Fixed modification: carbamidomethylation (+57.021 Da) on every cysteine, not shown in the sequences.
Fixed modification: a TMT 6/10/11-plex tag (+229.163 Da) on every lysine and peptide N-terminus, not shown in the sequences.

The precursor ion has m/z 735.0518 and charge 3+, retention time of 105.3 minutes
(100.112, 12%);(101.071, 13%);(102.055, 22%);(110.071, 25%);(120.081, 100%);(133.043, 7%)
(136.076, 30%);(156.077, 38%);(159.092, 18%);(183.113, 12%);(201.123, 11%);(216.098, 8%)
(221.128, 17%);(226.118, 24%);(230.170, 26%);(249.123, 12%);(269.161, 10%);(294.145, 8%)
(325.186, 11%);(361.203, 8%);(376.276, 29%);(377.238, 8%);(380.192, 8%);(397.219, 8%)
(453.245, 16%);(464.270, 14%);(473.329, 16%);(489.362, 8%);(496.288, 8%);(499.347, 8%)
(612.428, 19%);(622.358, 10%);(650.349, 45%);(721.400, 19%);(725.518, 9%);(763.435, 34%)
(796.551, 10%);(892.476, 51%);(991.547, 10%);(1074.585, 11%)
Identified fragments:
m/z 156.077: y1 +H
m/z 269.161: y2 +I
m/z 397.219: y3 +Q
m/z 496.288: y4 +V
m/z 721.400: y6 +PQ
m/z 361.203: y6++
m/z 377.238: b1 +F
m/z 464.270: b2 +S
m/z 650.349: b3 +W
m/z 763.435: b4 +I
m/z 892.476: b5 +E
m/z 991.547: b6 +V
m/z 380.192: y3-NH3
m/z 1074.585: b7-H2O
m/z 622.358: a3
m/z 183.113: VT-H2O internal
m/z 201.123: VT internal
m/z 221.128: TF-CO internal
m/z 226.118: PQ internal
m/z 249.123: TF internal
m/z 325.186: PQV internal
m/z 453.245: PQVQ internal
m/z 101.071: imm. Q
m/z 102.055: imm. E
m/z 110.071: imm. H
m/z 120.081: imm. F
m/z 159.092: imm. W
m/z 230.170: tag ion
Match: FSWIEVTFENPQVQIH (secure)
Mods: only the fixed ones
Precursor error: +1.1 ppm
Explained intensity: 78%
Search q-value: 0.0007
Source protein: Inter-alpha-trypsin inhibitor heavy chain H4 (ITIH4, Q3T052)
Location: 766-781
Precursor neutral mass: 2202.134 Da
Cleavage: one end was not made by the enzyme
Order taken from the database: T7-N10, P11-Q12

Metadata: The sample was prepared from Bos taurus. Sample details: material: serum; time: 12-24 h after calving; mixed groups: retained placenta and physiologic puerperium samples plus pooled internal standard. The digest was prepared with trypsin. Instrument: Q Exactive.